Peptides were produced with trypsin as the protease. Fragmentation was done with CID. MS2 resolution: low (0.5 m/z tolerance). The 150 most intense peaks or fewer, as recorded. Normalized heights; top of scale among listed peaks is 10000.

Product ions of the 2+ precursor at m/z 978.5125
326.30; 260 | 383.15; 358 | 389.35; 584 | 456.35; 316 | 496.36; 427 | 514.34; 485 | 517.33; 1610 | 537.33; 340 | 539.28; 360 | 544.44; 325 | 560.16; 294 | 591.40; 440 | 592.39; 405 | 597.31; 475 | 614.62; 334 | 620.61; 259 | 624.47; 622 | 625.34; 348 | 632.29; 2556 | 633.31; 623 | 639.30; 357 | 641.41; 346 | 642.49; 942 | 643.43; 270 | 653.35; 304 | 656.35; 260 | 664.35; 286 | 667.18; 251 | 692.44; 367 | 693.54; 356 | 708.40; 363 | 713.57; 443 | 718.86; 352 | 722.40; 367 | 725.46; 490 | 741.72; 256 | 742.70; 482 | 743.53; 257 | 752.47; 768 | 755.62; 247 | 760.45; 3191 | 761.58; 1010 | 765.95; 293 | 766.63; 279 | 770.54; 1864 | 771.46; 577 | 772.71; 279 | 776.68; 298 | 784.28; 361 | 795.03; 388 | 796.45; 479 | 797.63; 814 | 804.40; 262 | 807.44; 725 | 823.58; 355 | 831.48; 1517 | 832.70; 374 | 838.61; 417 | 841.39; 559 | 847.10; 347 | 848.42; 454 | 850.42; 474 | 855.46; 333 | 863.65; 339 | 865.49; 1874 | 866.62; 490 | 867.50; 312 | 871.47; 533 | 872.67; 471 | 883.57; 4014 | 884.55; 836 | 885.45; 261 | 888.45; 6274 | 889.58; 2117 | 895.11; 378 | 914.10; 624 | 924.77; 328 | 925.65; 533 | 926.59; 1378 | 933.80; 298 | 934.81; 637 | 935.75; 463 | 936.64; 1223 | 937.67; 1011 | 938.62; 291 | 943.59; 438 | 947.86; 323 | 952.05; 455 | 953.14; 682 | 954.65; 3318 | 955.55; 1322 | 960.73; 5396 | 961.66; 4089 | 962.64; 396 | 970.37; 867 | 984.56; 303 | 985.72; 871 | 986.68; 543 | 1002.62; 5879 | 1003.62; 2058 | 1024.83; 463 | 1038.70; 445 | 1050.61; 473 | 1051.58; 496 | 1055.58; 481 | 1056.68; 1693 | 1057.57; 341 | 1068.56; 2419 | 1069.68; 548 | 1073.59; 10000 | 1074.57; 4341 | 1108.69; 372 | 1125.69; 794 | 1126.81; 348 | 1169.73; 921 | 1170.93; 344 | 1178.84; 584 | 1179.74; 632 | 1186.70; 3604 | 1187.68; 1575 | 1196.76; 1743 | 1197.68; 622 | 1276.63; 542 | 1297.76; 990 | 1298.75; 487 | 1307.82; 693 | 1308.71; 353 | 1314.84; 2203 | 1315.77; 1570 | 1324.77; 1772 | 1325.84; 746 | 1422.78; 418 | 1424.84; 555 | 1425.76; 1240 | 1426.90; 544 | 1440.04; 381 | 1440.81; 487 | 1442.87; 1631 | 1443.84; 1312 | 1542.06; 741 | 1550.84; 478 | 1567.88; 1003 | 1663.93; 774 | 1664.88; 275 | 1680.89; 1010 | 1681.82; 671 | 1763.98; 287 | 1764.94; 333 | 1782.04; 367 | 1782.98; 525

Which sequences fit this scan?
ITEAVQQIANGAQDQITR, 99%

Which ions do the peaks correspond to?
389.35 = y3 +ITR | 517.33 = y4 +Q | 632.29 = y5 +D | 760.45 = y6 +Q | 831.48 = y7 +A | 888.45 = y8 +G | 1002.62 = y9 +N | 1073.59 = y10 +A | 1186.70 = y11 +I | 1314.84 = y12 +Q | 1442.87 = y13 +Q | 514.34 = b5 | 642.49 = b6 +Q | 770.54 = b7 +Q | 883.57 = b8 +I | 954.65 = b9 +A | 1068.56 = b10 +N | 1125.69 = b11 +G | 1196.76 = b12 +A | 1324.77 = b13 +Q | 1567.88 = b15 +DQ | 1680.89 = b16 +I | 1782.04 = b17 +T | 984.56 = y9-H2O | 1055.58 = y10-H2O | 1056.68 = y10-NH3 | 1169.73 = y11-NH3 | 1297.76 = y12-NH3 | 1424.84 = y13-H2O | 1425.76 = y13-NH3 | 326.30 = b3-H2O | 496.36 = b5-H2O | 624.47 = b6-H2O | 752.47 = b7-H2O | 865.49 = b8-H2O | 936.64 = b9-H2O | 1050.61 = b10-H2O | 1051.58 = b10-NH3 | 1108.69 = b11-NH3 | 1179.74 = b12-NH3 | 1307.82 = b13-NH3 | 1422.78 = b14-NH3 | 1550.84 = b15-NH3 | 1663.93 = b16-NH3 | 1763.98 = b17-H2O | 926.59 = a9 | 633.31 = y5 isotope | 643.43 = b6 isotope | 761.58 = y6 isotope | 884.55 = b8 isotope | 889.58 = y8 isotope | 955.55 = b9 isotope | 1003.62 = y9 isotope | 1057.57 = y10-NH3 isotope | 1069.68 = b10 isotope | 1074.57 = y10 isotope | 1126.81 = b11 isotope | 1187.68 = y11 isotope | 1197.68 = b12 isotope | 1298.75 = y12-NH3 isotope | 1308.71 = b13-NH3 isotope | 1315.77 = y12 isotope | 1325.84 = b13 isotope | 1426.90 = y13-NH3 isotope | 1443.84 = y13 isotope | 1664.88 = b16-NH3 isotope | 1681.82 = b16 isotope

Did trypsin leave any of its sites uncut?
No site was missed.